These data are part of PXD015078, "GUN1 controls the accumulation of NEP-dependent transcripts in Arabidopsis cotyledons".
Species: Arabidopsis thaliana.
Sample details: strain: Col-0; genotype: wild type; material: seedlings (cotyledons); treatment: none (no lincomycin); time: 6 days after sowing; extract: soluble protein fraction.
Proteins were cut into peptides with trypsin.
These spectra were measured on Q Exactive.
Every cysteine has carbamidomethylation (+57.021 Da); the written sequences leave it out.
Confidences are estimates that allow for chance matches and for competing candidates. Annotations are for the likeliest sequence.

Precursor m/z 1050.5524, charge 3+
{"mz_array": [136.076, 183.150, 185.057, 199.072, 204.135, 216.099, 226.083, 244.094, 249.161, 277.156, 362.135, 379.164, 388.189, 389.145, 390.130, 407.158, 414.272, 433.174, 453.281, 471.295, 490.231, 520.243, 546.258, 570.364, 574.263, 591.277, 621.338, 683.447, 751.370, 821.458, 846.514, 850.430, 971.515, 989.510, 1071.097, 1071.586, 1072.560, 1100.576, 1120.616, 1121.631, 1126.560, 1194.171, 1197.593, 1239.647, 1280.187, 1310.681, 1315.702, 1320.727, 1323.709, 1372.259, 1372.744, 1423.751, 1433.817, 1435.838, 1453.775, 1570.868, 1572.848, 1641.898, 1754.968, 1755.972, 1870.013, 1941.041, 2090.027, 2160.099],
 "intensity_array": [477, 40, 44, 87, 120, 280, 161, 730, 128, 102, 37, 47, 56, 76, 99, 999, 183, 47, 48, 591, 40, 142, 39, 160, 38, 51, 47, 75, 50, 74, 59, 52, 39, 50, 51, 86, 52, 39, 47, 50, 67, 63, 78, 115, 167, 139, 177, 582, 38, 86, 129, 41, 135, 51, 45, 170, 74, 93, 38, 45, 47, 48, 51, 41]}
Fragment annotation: y(2) (204.135); y(4) (414.272); y(5) (471.295); y(6) (570.364); y(7) (683.447); y(8) (846.514); y(12) (1320.727); y(13) (1433.817); y(14) (1570.868); y(15) (1641.898); y(15)^2 (821.458); y(17) (1870.013); y(18) (1941.041); y(20)^2 (1071.097); y(21)^2 (1120.616); y(22)^2 (1194.171); y(24)^2 (1280.187); y(25)^2 (1315.702); y(26)^2 (1372.259); y(27)^2 (1453.775); b(2) (244.094); b(3) (407.158); b(4) (520.243); b(5) (591.277); b(2)-18 (226.083); b(3)-18 (389.145); b(3)-17 (390.130); a(2) (216.099); a(3) (379.164); int YL-28 (249.161); int YL (277.156); int PFTEYL (751.370); imm(Y) (136.076)
Hits:
1. NEYLAGDFVSLADLAHLPFTEYLVGPIGK, probability 0.99
Molecular formula: C148H221N33O43 | Calculated monoisotopic mass: 3148.6121 Da | Error: +7.4 ppm | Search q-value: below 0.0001 | Measured neutral mass: 3148.635 Da